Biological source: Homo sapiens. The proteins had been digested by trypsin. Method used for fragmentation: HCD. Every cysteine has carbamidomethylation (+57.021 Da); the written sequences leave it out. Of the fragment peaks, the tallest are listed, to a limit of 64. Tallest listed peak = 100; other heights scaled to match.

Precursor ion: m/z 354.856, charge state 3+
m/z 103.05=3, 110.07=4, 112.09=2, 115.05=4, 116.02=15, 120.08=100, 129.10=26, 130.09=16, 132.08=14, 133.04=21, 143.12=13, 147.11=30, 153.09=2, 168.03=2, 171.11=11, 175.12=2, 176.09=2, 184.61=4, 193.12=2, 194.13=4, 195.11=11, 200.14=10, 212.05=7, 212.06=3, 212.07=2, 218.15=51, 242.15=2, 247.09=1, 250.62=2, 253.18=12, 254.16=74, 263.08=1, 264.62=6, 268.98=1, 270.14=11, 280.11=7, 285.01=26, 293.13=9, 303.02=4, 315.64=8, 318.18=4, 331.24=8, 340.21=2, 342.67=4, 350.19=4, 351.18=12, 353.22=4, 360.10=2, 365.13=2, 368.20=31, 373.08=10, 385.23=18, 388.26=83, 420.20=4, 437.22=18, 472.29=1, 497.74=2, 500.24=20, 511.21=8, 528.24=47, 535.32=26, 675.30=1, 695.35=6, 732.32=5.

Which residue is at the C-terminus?
It is lysine (K).

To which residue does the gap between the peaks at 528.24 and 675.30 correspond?
The gap comes to 147.06. The residue that fits is phenylalanine (F), residue mass 147.07.

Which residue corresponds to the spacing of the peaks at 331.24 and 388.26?
The two peaks differ by 57.02; this matches glycine (G), residue mass 57.02.

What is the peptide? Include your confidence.
RPNCFGIAK
How sure: confident

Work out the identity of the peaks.
147.11 (y_1); 218.15 (y_2); 331.24 (y_3); 388.26 (y_4); 535.32 (y_5); 695.35 (y_6); 254.16 (b_2); 368.20 (b_3); 184.61 (b_3++); 528.24 (b_4); 264.62 (b_4++); 675.30 (b_5); 732.32 (b_6); 129.10 (y_1-H2O); 130.09 (y_1-NH3); 200.14 (y_2-H2O); 350.19 (b_3-H2O); 351.18 (b_3-NH3); 176.09 (b_3-NH3++); 511.21 (b_4-NH3); 340.21 (a_3); 500.24 (a_4); 143.12 (internal-GI-CO); 171.11 (internal-GI); 242.15 (internal-GIA); 318.18 (internal-FGI); 365.13 (internal-CFG); 112.09 (imm. R-NH3); 120.08 (imm. F); 133.04 (imm. C(cam))

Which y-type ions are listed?
y1, y2, y3, y4, y5 and y6.